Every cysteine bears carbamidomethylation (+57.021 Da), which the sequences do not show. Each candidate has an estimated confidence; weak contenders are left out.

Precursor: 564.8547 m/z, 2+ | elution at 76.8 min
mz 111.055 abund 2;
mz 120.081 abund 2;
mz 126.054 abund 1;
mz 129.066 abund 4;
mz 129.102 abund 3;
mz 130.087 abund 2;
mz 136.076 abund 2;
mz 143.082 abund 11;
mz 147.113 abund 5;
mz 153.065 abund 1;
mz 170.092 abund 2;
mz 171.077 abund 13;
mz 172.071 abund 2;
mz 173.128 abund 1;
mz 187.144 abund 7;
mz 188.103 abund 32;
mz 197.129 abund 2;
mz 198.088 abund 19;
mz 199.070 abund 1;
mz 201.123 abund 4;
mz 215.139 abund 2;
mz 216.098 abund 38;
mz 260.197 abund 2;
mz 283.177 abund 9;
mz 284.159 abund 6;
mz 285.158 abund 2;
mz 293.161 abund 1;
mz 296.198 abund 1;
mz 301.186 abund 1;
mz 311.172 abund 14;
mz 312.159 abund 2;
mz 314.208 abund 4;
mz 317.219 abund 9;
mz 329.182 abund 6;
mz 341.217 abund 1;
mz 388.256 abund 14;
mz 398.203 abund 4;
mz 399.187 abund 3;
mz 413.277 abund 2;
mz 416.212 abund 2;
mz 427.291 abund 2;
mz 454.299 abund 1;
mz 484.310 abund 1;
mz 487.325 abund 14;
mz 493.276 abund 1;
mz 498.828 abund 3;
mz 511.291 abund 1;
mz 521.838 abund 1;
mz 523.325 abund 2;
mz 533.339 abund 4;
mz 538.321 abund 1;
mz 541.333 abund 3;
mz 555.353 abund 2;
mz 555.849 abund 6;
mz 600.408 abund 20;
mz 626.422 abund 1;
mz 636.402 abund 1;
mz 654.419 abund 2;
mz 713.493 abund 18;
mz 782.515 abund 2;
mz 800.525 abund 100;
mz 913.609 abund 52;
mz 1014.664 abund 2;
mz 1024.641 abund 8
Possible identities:
#1 NTISLLVAGLK (prob. 0.99)
PTMs: none | Chemical formula: C51H93N13O15 | Mass error: +3.0 ppm | Share of listed intensity explained: 83% | Cleavages seen: 10 of 10 | Source protein: Cytoplasmic dynein 1 heavy chain 1 (Dync1h1, Q9JHU4) | Residues: 797-807 | Protein's organism: Mus musculus | Measured neutral mass: 1127.695 Da | Residues whose order the peaks leave open: none
Peaks accounted for: 147.11 -> y1, 260.20 -> y2, 317.22 -> y3, 388.26 -> y4, 487.33 -> y5, 600.41 -> y6, 713.49 -> y7, 800.53 -> y8, 913.61 -> y9, 1014.66 -> y10, 216.10 -> b2, 329.18 -> b3, 416.21 -> b4, 129.10 -> y1-H2O, 130.09 -> y1-NH3, 782.52 -> y8-H2O, 498.83 -> y10-H2O^2, 198.09 -> b2-H2O, 199.07 -> b2-NH3, 311.17 -> b3-H2O, 312.16 -> b3-NH3, 398.20 -> b4-H2O, 399.19 -> b4-NH3, 511.29 -> b5-H2O, 188.10 -> a2, 301.19 -> a3, 555.85 -> parent-H2O^2, 129.07 -> AG internal, 173.13 -> IS-CO internal, 187.14 -> TI-CO internal, 197.13 -> TI-H2O internal, 201.12 -> IS internal, 215.14 -> TI internal, 296.20 -> ISL-H2O internal, 314.21 -> ISL internal, 341.22 -> LVAG internal, 413.28 -> SLLV internal, 427.29 -> ISLL internal

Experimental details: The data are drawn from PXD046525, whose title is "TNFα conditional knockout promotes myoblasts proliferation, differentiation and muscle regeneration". Sampled organism(s): Mus musculus. Protein digestion was performed with trypsin. Instrument: Orbitrap Exploris 480, HCD.